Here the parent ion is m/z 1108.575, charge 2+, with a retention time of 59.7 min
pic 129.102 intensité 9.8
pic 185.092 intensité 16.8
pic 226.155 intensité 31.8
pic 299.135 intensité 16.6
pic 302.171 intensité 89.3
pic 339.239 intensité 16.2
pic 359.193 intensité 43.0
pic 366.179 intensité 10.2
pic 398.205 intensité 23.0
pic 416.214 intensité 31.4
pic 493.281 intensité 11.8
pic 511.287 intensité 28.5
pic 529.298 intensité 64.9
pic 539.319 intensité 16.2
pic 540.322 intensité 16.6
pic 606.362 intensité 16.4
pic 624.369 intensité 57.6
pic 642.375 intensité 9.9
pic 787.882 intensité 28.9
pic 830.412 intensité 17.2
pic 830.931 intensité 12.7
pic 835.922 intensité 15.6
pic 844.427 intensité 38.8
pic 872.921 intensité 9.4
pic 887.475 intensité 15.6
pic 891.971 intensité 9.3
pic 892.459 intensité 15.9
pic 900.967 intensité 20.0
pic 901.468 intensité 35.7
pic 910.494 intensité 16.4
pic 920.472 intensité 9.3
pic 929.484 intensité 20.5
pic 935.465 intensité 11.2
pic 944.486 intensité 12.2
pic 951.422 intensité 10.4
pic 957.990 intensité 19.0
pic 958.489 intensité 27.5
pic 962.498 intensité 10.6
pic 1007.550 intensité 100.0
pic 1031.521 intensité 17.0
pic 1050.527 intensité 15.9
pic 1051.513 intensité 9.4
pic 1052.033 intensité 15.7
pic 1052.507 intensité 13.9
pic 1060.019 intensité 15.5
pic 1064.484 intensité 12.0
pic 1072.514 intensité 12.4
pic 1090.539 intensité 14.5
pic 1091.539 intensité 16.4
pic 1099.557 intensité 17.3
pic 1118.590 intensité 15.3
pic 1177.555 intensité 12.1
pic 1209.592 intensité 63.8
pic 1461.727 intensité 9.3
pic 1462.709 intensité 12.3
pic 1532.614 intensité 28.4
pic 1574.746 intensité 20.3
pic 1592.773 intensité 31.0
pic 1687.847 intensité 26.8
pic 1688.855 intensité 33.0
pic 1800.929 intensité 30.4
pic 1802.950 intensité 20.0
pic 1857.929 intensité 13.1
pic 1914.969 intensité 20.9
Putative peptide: IPKPSTPPGSSC(cam)PPGNILGGPSV - 90%
PTMs: carbamidomethylation on C12
Monoisotopic mass: 2215.1307 Da
Share of listed intensity explained: 71%
Cleavages seen: 10 of 22
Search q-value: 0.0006
Peptide ends: one end was not made by the enzyme
Order taken from the database: P2-K3, P4-T6, P7-C12, P14-N16, P21-V23
Fragment ions:
int. PS: 185.09
int. PK: 226.16
int. GGPS: 299.14
y3: 302.17
b3: 339.24
y4: 359.19
int. PPGN: 366.18
y5-H2O: 398.21
y5: 416.21
y6-H2O: 511.29
y6: 529.30
b6-H2O: 606.36
b6: 624.37
y7: 642.38
b16(2+): 787.88
b17(2+): 844.43
b18-H2O(2+): 891.97
b18-NH3(2+): 892.46
b18(2+): 900.97
b18(2+)+i: 901.47
y10: 910.49
b19-H2O(2+): 920.47
b19(2+): 929.48
b20(2+): 957.99
b20(2+)+i: 958.49
y11: 1007.55
y22(2+): 1052.03
parent-H2O(2+): 1099.56
b12: 1209.59
y17: 1592.77
b17: 1687.85
b17+i: 1688.86
b18: 1800.93
b20: 1914.97

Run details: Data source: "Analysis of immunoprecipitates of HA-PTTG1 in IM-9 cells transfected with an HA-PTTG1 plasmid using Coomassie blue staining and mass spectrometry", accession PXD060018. Organism: Homo sapiens. The study identifies proteins interacting with PTTG1 in the myeloma cell line IM-9. Proteins were digested with trypsin. The peptide ions were fragmented by HCD; the mass spectrometer was LTQ Orbitrap.